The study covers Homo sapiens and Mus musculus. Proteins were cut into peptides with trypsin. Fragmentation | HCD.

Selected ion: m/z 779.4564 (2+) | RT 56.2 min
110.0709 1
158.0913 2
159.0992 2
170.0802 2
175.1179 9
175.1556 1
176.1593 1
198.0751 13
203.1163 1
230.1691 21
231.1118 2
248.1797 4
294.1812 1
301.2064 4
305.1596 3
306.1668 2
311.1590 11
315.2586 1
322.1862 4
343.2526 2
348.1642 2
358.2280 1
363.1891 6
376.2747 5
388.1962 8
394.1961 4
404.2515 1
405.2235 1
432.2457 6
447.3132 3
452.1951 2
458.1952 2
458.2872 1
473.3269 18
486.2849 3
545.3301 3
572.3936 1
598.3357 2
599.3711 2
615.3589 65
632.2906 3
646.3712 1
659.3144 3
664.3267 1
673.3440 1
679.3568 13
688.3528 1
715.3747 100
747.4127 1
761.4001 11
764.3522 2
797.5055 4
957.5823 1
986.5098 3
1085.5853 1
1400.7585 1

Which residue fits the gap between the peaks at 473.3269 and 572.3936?
The observed gap, 99.0667, agrees with the residue mass of valine (V), 99.0684.

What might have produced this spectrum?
{"[TMT6plex]-AMLTDPGAVPK[TMT6plex]": 0.99}

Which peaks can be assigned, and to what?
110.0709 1 ?
158.0913 2 ?
159.0992 2 ?
170.0802 2 ?
175.1179 9 ?
175.1556 1 ?
176.1593 1 ?
198.0751 13 ?
203.1163 1 ?
230.1691 21 whole tag
231.1118 2 ?
248.1797 4 ?
294.1812 1 ?
301.2064 4 b1
305.1596 3 ?
306.1668 2 ?
311.1590 11 ?
315.2586 1 ?
322.1862 4 ?
343.2526 2 ?
348.1642 2 ?
358.2280 1 ?
363.1891 6 ?
376.2747 5 y1
388.1962 8 ?
394.1961 4 ?
404.2515 1 a2
405.2235 1 ?
432.2457 6 b2
447.3132 3 ?
452.1951 2 ?
458.1952 2 ?
458.2872 1 ?
473.3269 18 y2
486.2849 3 ?
545.3301 3 b3
572.3936 1 y3
598.3357 2 ?
599.3711 2 ?
615.3589 65 ?
632.2906 3 ?
646.3712 1 b4
659.3144 3 ?
664.3267 1 ?
673.3440 1 ?
679.3568 13 ?
688.3528 1 ?
715.3747 100 ?
747.4127 1 ?
761.4001 11 b5
764.3522 2 ?
797.5055 4 y6
957.5823 1 ?
986.5098 3 b8
1085.5853 1 b9
1400.7585 1 ?

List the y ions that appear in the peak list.
y1, y2, y3 and y6.

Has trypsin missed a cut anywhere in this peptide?
No.

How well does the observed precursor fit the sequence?
The calculated m/z equals 779.4574; accordingly, the error equals -1.2 ppm.

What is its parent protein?
Palmitoyltransferase ZDHHC3 (ZDHHC3, Q9NYG2, Homo sapiens), residues 97 to 107; the same sequence is also encoded elsewhere (other genes: 1).